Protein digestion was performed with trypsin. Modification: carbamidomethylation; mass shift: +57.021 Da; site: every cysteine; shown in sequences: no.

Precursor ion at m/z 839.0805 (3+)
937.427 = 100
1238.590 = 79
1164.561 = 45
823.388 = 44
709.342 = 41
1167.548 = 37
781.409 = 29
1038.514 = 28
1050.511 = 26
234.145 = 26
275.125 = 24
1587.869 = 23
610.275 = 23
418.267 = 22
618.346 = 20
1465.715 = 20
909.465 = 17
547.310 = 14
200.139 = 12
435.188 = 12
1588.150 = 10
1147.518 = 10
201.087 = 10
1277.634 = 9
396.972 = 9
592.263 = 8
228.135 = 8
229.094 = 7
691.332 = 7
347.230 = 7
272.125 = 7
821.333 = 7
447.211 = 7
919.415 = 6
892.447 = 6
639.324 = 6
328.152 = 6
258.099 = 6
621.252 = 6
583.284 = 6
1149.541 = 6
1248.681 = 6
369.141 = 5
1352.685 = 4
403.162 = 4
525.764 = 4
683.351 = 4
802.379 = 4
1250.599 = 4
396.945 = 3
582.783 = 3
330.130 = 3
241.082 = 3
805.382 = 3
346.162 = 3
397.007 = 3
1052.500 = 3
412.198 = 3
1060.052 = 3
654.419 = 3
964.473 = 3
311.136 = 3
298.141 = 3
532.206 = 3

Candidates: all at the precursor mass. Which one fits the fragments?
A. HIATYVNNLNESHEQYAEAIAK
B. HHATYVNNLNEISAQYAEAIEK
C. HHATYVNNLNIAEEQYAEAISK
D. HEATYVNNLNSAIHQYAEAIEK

Candidate C: HHATYVNNLNIAEEQYAEAISK. Ion matches (b and y): 1 for A, 13 for B, 25 for C and 0 for D.

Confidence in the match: 99%
Ion assignments: 937.43 -> b8, 1238.59 -> y11, 1164.56 -> b10, 823.39 -> b7, 709.34 -> b6, 1167.55 -> y10, 781.41 -> y7, 1038.51 -> y9, 1050.51 -> b9, 234.15 -> y2, 275.13 -> b2, 610.28 -> b5, 418.27 -> y4, 618.35 -> y6, 1465.72 -> y13, 909.47 -> y8, 547.31 -> y5, 200.14 -> internal NL-28, 435.19 -> internal YAEA, 1147.52 -> b10-17, 201.09 -> internal AE, 1277.63 -> b11, 592.26 -> b5-18, 228.14 -> internal NL, 229.09 -> internal NN, 691.33 -> b6-18, 347.23 -> y3, 272.13 -> internal AEA, 447.21 -> b4, 919.42 -> b8-18, 892.45 -> y8-17, 639.32 -> b11^2, 328.15 -> b3-18, 1149.54 -> y10-18, 525.76 -> b9^2, 582.78 -> b10^2, 330.13 -> internal AEE, 805.38 -> b7-18, 346.16 -> b3, 412.20 -> b7^2